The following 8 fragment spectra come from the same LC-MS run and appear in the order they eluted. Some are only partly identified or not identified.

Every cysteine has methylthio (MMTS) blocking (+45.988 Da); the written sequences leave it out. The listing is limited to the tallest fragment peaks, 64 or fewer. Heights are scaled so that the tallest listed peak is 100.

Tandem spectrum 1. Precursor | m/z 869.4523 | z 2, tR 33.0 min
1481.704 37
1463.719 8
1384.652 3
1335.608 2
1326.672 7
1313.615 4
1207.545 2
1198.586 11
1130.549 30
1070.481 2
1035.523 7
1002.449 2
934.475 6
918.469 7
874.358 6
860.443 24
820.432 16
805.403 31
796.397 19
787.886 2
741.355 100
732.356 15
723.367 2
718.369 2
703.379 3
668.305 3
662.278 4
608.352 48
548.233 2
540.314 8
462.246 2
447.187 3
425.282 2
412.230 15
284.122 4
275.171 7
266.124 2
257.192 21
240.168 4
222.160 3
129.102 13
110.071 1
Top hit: unknown

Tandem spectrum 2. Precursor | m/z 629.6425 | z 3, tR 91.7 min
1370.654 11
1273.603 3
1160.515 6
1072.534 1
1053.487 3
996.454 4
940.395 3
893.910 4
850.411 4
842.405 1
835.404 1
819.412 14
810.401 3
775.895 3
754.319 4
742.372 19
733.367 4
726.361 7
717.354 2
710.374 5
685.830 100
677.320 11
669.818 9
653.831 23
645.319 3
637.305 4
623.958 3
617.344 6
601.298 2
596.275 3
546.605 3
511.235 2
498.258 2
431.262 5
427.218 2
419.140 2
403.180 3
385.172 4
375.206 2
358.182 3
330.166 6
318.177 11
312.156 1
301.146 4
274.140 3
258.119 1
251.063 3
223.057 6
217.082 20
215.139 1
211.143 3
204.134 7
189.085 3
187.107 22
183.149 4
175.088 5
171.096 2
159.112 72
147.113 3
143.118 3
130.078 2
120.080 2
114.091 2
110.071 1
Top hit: VDSTIPFEFMMLVNDK via the M+1 peak
Estimated confidence: 80%
Other candidates: anything else (confidence 20%)
Annotated peaks: 120.08 F immonium, 147.11 y(1), 183.15 internal-IP-CO, 187.11 a(2), 211.14 internal-IP, 215.14 internal-TI, 274.14 a(3), 385.17 b(4)-H2O, 403.18 b(4), 498.26 b(5)-H2O, 637.31 y(10)^2, 677.32 y(11)-NH3^2, 685.83 y(11)^2, 733.37 y(12)-H2O^2, 742.37 y(12)^2, 850.41 y(7), 1273.60 y(10), 1370.65 y(11)

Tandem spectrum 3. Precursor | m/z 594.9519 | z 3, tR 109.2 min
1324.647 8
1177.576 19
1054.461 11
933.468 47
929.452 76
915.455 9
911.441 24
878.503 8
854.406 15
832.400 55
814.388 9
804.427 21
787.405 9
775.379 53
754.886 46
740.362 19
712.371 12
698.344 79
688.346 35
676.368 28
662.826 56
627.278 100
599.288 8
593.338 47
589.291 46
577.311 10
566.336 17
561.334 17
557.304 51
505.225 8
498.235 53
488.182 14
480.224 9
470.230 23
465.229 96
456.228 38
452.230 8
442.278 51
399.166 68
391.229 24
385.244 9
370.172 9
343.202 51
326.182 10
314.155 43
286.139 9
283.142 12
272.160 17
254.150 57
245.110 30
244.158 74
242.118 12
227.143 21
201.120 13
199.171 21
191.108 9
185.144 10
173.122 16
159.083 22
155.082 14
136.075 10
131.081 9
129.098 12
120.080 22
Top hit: (+26)-EWGVEINPGSMDVPAR
Estimated confidence: 85%
Other candidates: anything else (confidence 15%)
Modified residues: an acetaldehyde adduct on the N-terminus
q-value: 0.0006
Annotated peaks: 155.08 internal-PG, 286.14 internal-GVE, 326.18 y(3)-NH3, 399.17 b(3), 442.28 y(4), 456.23 y(9)-H2O^2, 465.23 y(9)^2, 480.22 b(4)-H2O, 488.18 internal-PGSMD, 498.24 b(4), 557.30 y(5), 627.28 b(5), 688.35 y(6), 712.37 a(6), 740.36 b(6), 775.38 y(7), 832.40 y(8), 854.41 b(7), 911.44 y(9)-H2O, 929.45 y(9)

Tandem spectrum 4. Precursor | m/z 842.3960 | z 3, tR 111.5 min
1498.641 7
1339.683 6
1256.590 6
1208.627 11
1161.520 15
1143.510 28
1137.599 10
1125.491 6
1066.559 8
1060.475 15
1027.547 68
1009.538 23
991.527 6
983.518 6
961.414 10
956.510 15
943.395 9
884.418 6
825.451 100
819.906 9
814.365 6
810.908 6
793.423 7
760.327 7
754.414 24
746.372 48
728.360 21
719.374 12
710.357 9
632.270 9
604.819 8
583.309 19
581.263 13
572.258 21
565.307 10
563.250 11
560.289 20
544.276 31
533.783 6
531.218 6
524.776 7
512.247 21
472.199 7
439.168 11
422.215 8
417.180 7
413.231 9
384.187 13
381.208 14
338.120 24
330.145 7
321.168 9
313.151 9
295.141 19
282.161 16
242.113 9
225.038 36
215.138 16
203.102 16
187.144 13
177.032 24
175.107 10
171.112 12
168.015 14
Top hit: TTPPSVYPLAPGSAAQTNSM(ox)VTLGC
Estimated confidence: 70%
Other candidates: TTPPSVYPLAP(ox)GSAAQTNSMVTLGC (confidence 15%)
The fragments leave the site open.
Annotated peaks (first sequence): 168.02 y(1), 175.11 a(2), 203.10 b(2), 225.04 y(2), 242.11 internal-PGS, 313.15 internal-APGS, 338.12 y(3), 384.19 internal-PGSAA, 439.17 y(4), 512.25 internal-PGSAAQ, 544.28 internal-PPSVY, 583.31 b(6), 728.36 b(7)-H2O, 746.37 b(7), 956.51 b(9), 1009.54 b(10)-H2O, 1027.55 b(10), 1339.68 b(14), 1498.64 y(15)

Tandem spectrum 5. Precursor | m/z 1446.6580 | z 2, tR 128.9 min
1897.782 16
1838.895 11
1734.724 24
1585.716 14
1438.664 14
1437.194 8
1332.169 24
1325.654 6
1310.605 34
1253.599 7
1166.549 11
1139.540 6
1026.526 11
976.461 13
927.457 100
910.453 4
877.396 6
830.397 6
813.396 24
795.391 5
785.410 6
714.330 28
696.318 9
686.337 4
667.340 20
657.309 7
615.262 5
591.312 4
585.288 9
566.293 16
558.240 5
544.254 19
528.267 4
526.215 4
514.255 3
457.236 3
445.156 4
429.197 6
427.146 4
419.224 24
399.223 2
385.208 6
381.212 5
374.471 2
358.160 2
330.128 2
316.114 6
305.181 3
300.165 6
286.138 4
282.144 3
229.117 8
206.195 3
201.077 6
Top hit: no peptide assigned

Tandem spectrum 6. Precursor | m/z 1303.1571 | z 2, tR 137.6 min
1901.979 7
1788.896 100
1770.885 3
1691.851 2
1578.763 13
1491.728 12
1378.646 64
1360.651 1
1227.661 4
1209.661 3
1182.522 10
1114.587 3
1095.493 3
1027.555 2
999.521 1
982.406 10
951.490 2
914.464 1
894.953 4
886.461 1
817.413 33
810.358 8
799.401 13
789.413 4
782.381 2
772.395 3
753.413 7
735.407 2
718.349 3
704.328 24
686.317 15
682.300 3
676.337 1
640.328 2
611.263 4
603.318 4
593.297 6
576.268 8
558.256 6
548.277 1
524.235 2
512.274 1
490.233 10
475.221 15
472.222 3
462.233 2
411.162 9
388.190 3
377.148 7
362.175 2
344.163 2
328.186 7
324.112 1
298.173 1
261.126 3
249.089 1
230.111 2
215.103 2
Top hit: no confident match

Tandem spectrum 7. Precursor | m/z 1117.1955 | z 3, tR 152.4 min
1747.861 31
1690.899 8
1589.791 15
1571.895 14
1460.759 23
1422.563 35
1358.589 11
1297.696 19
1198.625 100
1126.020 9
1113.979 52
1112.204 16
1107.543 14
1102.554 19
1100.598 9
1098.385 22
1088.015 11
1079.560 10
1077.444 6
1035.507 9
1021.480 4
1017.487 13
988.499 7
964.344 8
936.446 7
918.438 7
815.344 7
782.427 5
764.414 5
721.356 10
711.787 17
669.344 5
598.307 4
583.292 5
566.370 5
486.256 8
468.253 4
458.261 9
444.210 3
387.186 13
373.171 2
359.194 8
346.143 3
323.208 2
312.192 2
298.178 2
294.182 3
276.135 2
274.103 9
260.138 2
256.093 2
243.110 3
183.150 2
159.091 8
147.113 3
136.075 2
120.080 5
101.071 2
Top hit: VGGTPWAIDSLPLTFQNQPTM(ox)ICGTDCFVK via the M+2 peak
Estimated confidence: 75%
Other candidates: VGGTPWAIDSLPLTFQN(deam)QPTM(ox)ICGTDCFVK via the M+1 peak (confidence 5%); anything else (confidence 20%)
Deamidation and a 13C precursor both add about 1 Da.
Annotated peaks (first sequence): 101.07 Q immonium, 120.08 F immonium, 147.11 y(1), 159.09 W immonium, 598.31 b(6), 669.34 b(7), 711.79 y(12)^2, 764.41 b(8)-H2O, 782.43 b(8), 815.34 y(7), 964.34 y(8), 1077.44 y(9), 1079.56 b(11)-H2O, 1422.56 y(12)

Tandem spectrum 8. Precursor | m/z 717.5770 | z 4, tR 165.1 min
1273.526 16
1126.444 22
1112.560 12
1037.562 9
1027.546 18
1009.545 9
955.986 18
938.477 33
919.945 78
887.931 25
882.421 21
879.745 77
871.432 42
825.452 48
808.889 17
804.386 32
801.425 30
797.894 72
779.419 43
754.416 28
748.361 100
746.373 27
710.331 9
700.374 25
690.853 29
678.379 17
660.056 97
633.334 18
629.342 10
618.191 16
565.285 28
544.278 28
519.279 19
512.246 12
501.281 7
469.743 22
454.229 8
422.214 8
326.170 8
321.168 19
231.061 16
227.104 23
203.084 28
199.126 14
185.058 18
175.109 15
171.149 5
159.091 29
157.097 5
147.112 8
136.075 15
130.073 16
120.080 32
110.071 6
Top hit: DDPEVQFSWFVDDVEVHTAQTQPR with a sodium ion in place of a proton (+21.982 Da); the site is not settled
Estimated confidence: 90%
Annotated peaks: 110.07 H immonium, 120.08 F immonium, 159.09 W immonium, 231.06 b(2), 469.74 y(8)^2, 501.28 y(4), 519.28 y(9)^2, 629.34 y(5), 633.33 y(11)^2, 690.85 y(12)^2, 700.37 y(6), 748.36 y(13)^2, 797.89 y(14)^2, 801.43 y(7), 871.43 y(15)^2, 879.75 y(22)^3, 938.48 y(8), 1037.56 y(9), 1126.44 b(9), 1273.53 b(10)

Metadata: Enzyme: trypsin. Source instrument: LTQ Orbitrap Elite.